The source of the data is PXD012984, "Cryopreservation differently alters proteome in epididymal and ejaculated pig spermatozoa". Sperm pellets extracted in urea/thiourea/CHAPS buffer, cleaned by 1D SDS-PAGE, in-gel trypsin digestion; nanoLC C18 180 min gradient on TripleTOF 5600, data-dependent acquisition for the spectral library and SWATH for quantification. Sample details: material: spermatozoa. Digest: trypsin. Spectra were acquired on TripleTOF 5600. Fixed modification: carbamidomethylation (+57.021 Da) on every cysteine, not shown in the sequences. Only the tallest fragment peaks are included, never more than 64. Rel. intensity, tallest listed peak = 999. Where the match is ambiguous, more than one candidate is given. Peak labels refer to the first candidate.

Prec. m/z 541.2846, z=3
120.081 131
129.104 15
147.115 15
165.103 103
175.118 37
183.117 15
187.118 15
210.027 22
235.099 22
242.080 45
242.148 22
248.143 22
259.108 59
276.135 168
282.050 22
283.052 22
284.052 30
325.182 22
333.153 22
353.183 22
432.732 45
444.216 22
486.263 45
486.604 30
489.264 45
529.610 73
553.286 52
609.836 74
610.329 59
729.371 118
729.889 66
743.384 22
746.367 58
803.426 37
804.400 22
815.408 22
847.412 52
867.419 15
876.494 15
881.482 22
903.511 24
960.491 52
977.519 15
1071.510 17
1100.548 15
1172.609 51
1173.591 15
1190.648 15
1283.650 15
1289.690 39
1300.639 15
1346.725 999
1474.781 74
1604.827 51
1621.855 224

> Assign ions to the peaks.
y12+ at 1346.725, p+ at 1621.855, b2+ at 276.135, Imm-F at 120.081, y13-NH3++ at 729.371, y10++ at 609.836, y13+ at 1474.781, b2-NH3+ at 259.108, y6-NH3+ at 746.367, y9++ at 553.286, y8-NH3+ at 960.491, y7-NH3+ at 847.412, y8++ at 489.264, y11+ at 1289.690, y1+ at 175.118, a2+ at 248.143, b3+ at 333.153, y4+ at 444.216, y8+ at 977.519

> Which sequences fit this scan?
FQGALQLTYRPGDR, 0.99

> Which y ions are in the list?
y1, y4, y8, y9, y10, y11, y12 and y13.